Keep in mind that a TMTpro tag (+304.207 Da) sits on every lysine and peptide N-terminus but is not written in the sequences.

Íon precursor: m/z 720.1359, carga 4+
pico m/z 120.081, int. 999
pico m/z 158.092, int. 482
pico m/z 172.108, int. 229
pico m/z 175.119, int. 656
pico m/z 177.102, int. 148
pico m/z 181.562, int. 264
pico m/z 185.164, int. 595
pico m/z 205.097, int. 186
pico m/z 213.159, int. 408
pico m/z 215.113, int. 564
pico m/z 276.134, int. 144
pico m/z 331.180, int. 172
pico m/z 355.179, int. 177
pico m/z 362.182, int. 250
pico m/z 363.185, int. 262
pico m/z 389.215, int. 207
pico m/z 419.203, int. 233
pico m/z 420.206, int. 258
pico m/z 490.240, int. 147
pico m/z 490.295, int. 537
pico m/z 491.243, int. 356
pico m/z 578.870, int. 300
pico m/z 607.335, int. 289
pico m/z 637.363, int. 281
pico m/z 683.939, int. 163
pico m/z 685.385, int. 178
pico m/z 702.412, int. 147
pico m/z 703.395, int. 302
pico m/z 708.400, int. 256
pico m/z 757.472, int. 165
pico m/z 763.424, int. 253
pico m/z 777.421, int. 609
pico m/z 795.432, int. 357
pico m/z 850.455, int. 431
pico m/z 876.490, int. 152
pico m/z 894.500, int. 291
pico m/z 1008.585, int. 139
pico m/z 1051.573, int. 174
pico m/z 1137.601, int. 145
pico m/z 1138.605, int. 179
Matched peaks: 120.081 = F immonium; 158.092 = y1-NH3; 175.119 = y1; 177.102 = FG-CO internal; 185.164 = VI-CO internal; 205.097 = FG internal; 213.159 = VI internal; 490.295 = b2; 607.335 = y4; 637.363 = b3; 708.400 = b4; 763.424 = y6; 777.421 = b5-H2O; 795.432 = b5; 850.455 = y7; 876.490 = b6-H2O; 894.500 = b6; 1137.601 = y10; 1138.605 = y10 iso1
Peptide candidates:
1. NAFASVILFGTNNSSSISGVWVFR | 0.90
Modified residues: only the fixed ones; Chemical formula: C126[13C]7H202N32[15N]2O37; Monoisotopic mass: 2876.5146 Da; Intensity explained: 60%; Bond coverage: 10 of 23; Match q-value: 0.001; Protein: Elongation factor 1-gamma (EEF1G, P26641); Residues: 355-378; Protein's organism: Homo sapiens; Neutral mass: 2876.514 Da; Stretches of unproven order: N1-A2, I7-S14, S15-I17, G19-V20, W21-F23

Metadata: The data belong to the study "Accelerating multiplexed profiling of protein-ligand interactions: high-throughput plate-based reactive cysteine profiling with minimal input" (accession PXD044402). The sample material stems from Homo sapiens. Sample conditions: strain: HEK293T; material: cell lysate; extract: DBIA-labelled cysteine peptides, streptavidin enrichment. Proteolytic enzyme: trypsin. Tandem mass spectra were obtained on Orbitrap Eclipse by means of HCD fragmentation.